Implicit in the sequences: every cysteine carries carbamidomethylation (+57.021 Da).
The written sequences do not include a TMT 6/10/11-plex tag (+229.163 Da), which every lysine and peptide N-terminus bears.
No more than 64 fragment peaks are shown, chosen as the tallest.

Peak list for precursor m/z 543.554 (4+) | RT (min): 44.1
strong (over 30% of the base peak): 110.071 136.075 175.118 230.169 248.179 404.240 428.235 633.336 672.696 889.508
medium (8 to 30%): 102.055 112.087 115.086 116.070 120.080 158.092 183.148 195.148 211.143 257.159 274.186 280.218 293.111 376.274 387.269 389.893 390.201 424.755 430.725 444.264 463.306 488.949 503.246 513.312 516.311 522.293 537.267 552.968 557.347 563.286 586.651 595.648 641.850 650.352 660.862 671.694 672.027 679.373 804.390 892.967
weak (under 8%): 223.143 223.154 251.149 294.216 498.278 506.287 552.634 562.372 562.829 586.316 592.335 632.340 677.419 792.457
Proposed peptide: KCTYRDPLYEIVR (almost certain, 99%)
Mods: only the fixed ones
Theoretical neutral mass: 2170.1974 Da
Bond coverage: 11 of 12
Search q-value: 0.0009
Protein: Activity-dependent neuroprotector homeobox protein (Adnp, Q9Z103)
Residues: 169-181
Organism: Mus musculus
Residues the ladder does not order: C2-T3
Assigned peaks:
- 102.06: imm E
- 112.09: imm R-NH3
- 136.08: imm Y
- 158.09: y1-NH3
- 175.12: y1
- 183.15: int(PL-CO)
- 211.14: int(PL)
- 230.17: whole tag
- 257.16: y2-NH3
- 274.19: y2
- 293.11: int(YE)
- 294.22: b1^2
- 387.27: y3
- 389.89: b5^3
- 424.76: b3^2
- 428.24: b6^3
- 498.28: b8^3
- 503.25: int(PLYE)
- 506.29: b4^2
- 516.31: y4
- 552.63: b9^3
- 552.97: b9^3 iso1
- 595.65: b10^3
- 633.34: b11^3
- 641.85: b6^2
- 679.37: y5
- 792.46: y6
- 889.51: y7
- 892.97: b10^2

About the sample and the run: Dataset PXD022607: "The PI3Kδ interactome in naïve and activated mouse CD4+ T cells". The sample analysed here came from Mus musculus. Experimental condition: material: CD4+ T cell blasts; extract: streptavidin affinity purification; mixed: p110δ-AviTag vs control pull-down, unstimulated vs TCR-stimulated. The sample was digested using trypsin. Instrument: Q Exactive Plus; fragmentation: HCD.